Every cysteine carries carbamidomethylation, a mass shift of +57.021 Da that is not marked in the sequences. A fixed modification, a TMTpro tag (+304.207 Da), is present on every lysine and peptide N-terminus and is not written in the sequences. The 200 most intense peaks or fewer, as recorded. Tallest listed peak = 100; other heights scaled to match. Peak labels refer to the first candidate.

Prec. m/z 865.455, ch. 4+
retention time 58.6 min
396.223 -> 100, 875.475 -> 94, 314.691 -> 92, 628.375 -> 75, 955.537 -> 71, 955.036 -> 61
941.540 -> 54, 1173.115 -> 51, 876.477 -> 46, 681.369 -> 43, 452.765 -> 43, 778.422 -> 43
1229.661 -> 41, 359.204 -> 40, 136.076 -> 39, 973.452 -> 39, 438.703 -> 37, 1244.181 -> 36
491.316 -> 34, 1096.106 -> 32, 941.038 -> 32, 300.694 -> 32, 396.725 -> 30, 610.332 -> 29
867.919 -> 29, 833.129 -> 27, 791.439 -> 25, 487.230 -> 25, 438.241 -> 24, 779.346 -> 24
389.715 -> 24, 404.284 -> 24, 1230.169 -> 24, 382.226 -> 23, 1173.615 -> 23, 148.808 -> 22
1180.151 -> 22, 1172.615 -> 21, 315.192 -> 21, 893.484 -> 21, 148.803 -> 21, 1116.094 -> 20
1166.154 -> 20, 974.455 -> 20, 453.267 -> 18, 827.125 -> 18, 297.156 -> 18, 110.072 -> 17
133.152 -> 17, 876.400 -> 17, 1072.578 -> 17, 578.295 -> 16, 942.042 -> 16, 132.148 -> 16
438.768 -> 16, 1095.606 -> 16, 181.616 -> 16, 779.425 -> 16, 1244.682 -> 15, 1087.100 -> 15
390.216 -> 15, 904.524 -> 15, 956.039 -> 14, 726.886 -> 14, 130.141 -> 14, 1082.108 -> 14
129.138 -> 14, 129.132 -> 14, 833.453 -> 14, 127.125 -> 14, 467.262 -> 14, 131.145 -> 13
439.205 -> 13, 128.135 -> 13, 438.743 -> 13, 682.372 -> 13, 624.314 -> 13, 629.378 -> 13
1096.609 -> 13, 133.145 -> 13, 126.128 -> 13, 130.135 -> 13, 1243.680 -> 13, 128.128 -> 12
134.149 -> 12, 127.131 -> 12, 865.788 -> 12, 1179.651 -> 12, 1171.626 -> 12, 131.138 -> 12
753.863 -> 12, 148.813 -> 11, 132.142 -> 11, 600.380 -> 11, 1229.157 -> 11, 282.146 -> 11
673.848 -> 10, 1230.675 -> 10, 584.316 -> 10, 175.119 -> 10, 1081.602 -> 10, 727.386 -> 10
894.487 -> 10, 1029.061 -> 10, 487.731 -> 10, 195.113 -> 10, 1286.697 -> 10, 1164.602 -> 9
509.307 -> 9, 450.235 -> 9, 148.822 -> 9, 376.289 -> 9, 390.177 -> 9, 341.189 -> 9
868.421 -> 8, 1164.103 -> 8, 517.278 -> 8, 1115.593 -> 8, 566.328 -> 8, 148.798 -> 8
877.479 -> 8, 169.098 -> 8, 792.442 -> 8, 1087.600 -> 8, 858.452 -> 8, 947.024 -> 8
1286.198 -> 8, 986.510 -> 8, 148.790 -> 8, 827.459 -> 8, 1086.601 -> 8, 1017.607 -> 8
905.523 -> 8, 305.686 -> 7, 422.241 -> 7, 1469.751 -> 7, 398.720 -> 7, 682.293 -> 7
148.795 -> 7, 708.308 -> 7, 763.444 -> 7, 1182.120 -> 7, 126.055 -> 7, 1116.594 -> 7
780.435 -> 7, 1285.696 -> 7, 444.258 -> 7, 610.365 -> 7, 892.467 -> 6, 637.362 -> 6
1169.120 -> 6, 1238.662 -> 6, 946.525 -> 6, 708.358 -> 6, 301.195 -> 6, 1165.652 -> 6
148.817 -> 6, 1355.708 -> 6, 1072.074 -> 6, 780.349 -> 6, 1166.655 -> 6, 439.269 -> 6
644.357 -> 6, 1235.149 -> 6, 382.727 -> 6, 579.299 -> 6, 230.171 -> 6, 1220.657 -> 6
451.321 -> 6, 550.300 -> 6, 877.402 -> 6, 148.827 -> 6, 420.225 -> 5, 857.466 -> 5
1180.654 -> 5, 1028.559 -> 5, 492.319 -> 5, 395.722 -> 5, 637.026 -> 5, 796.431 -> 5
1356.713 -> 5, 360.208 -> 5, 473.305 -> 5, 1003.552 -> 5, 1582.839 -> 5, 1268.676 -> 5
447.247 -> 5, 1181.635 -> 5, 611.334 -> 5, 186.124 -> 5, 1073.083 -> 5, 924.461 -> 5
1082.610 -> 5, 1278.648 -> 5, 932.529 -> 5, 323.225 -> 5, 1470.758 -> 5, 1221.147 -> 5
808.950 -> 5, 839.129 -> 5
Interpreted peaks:
110.072 → Imm-H
126.128 → tag reporter
127.125 → tag reporter
127.131 → tag reporter
128.128 → tag reporter
128.135 → tag reporter
129.132 → tag reporter
129.138 → tag reporter
130.135 → tag reporter
130.141 → tag reporter
131.138 → tag reporter
131.145 → tag reporter
132.142 → tag reporter
132.148 → tag reporter
133.145 → tag reporter
133.152 → tag reporter
134.149 → tag reporter
136.076 → Imm-Y
169.098 → int PA
175.119 → y1
195.113 → int PP
282.146 → int PPS
297.156 → int PAQ
305.686 → b3-H2O(2+)
314.691 → b3(2+)
315.192 → b3(2+) iso1
359.204 → y3
360.208 → y3 iso1
376.289 → a1
389.715 → y8-H3PO4(2+)
390.177 → y7(2+)
390.216 → y8-H3PO4(2+) iso1
396.223 → b4(2+)
396.725 → b4(2+) iso1
404.284 → b1
420.225 → int QPPP
438.241 → y9-H3PO4(2+)
438.703 → y8(2+)
438.743 → y9-H3PO4(2+) iso1
439.205 → y8(2+) iso1
450.235 → int PPSPA
452.765 → b5(2+)
453.267 → b5(2+) iso1
473.305 → b2-H2O
487.230 → y9(2+)
487.731 → y9(2+) iso1
491.316 → b2
492.319 → b2 iso1
509.307 → b6(2+)
566.328 → b7(2+)
578.295 → int PPSPAQ
579.299 → int PPSPAQ iso1
584.316 → y6-H3PO4
600.380 → a3
610.365 → b3-H2O
628.375 → b3
629.378 → b3 iso1
637.026 → b15(3+)
637.362 → b15(3+) iso1
644.357 → b9-H2O(2+)
681.369 → y7-H3PO4
682.293 → y6
682.372 → y7-H3PO4 iso1
726.886 → y15-H3PO4(2+)
727.386 → y15-H3PO4(2+) iso1
763.444 → a4
778.422 → y8-H3PO4
779.346 → y7
779.425 → y8-H3PO4 iso1
780.349 → y7 iso1
780.435 → y8-H3PO4 iso2
791.439 → b4
792.442 → b4 iso1
875.475 → y9-H3PO4
876.400 → y8
876.477 → y9-H3PO4 iso1
877.402 → y8 iso1
877.479 → y9-H3PO4 iso2
904.524 → b5
905.523 → b5 iso1
946.525 → b15-NH3(2+)
947.024 → b15-NH3(2+) iso1
955.036 → b15(2+)
955.537 → b15(2+) iso1
956.039 → b15(2+) iso2
973.452 → y9
974.455 → y9 iso1
1017.607 → b6
1028.559 → y21-H3PO4(2+)
1029.061 → y21-H3PO4(2+) iso1
1072.074 → y22-H3PO4(2+)
1086.601 → b18-H2O(2+)
1087.100 → b18-NH3(2+)
1087.600 → b18-NH3(2+) iso1
1095.606 → b18(2+)
1096.106 → b18(2+) iso1
1096.609 → b18(2+) iso2
1115.593 → y23-H3PO4(2+)
1116.094 → y23-H3PO4(2+) iso1
1116.594 → y23-H3PO4(2+) iso2
1171.626 → y12-H3PO4
1172.615 → y24-H3PO4(2+)
1173.115 → y24-H3PO4(2+) iso1
1173.615 → y24-H3PO4(2+) iso2
1179.651 → b20(2+)
1180.151 → b20(2+) iso1
1180.654 → b20(2+) iso2
1229.157 → y25-H3PO4(2+)
1243.680 → b21(2+)
1244.181 → b21(2+) iso1
1244.682 → b21(2+) iso2
1285.696 → y26-H3PO4(2+)
1286.198 → y26-H3PO4(2+) iso1
1286.697 → y26-H3PO4(2+) iso2
1355.708 → y14-H3PO4
1356.713 → y14-H3PO4 iso1
Sequences that fit:
- VSHYIINSSGPRPPVPPSPAQPPPGVS[Phospho]PSR - very high
Modified residues: phosphorylation on S27 | Calculated monoisotopic mass: 3457.7832 Da | Intensity explained: 70% | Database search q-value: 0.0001 | Organism: Mus musculus | Observed mass: 3457.791 Da | Stretches of unproven order: S8-V15, P16-S18, P19-A20, G25-S27, P28-S29

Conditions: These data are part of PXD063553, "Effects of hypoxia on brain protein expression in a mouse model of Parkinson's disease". This sample is of Mus musculus origin. Conditions of this sample: strain: C57BL/6J; material: substantia nigra; extract: phosphopeptide enrichment (Fe-NTA); method: TMTpro multiplex, Orbitrap LC-MS/MS; mixed conditions: alpha-synuclein monomer or preformed fibril injection, normoxia (21% oxygen) or hypoxia (11% oxygen). The enzyme used for digestion was trypsin. Fragmentation was carried out by HCD.